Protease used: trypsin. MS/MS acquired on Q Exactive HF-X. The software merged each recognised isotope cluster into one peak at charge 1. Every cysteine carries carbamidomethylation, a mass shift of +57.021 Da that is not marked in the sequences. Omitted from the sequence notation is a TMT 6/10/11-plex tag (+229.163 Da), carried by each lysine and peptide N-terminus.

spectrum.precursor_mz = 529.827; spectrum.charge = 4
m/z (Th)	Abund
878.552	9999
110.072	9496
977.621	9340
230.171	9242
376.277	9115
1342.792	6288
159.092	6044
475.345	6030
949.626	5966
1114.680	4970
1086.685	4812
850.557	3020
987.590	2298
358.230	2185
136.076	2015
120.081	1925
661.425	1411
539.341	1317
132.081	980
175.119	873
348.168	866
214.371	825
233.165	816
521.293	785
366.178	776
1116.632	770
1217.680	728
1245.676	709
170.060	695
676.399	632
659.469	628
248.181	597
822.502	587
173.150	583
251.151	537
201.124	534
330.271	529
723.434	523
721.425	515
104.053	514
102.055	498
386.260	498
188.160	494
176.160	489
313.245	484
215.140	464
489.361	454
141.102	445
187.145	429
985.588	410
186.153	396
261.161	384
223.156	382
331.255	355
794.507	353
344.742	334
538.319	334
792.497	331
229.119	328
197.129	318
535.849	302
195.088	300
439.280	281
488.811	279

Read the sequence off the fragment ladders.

The neutral mass is 2115.279 Da for the 4+ precursor at m/z 529.827.

y ions in order from the C-terminus, measured from water plus a proton (19.018):
y1 376.277: +357.259 = K(+229.16)
y2 475.345: +99.068 = V
y3 661.425: +186.080 = W
The whole peptide (MH+) lies 1454.86 above the last y ion, matching unidentified residues

b series, N-terminal end first, starting from the mass of a proton (1.007):
b1 358.230: +357.223 = Q with the terminal +229.16
b2 521.293: +163.063 = Y
b3 878.552: +357.259 = K(+229.16)
b4 977.621: +99.069 = V
b5 1114.680: +137.059 = H
b7 1342.792: +228.112 = tentatively D + L/I, or E + V, or M + P, order unknown

Between the cleavages of b 1342.792 and y 661.425, by the precursor mass: 113.08 = L/I

Combined: QYKVH<gap 228.112>LWVK. These steps give only the mass of each gap. L is written for L/I.

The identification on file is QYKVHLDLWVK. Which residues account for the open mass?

228.112 Da is LD, whose residues add up to 228.111.
Peptide mass: 2115.281 Da (calculated).

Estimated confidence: high
Assignments: immonium H at 110.072, immonium Y at 136.076, immonium W at 159.092, internal LD-28 at 201.124, internal HL-28 at 223.156, internal LD at 229.119, intact tag at 230.171, internal HL at 251.151, b1 at 358.230, internal HLD at 366.178, y1 at 376.277, y2 at 475.345, b2 at 521.293, y3 at 661.425, a3 at 850.557, b3 at 878.552, a4 at 949.626, b4 at 977.621, y6-17 at 985.588, a5 at 1086.685, b5 at 1114.680, b7 at 1342.792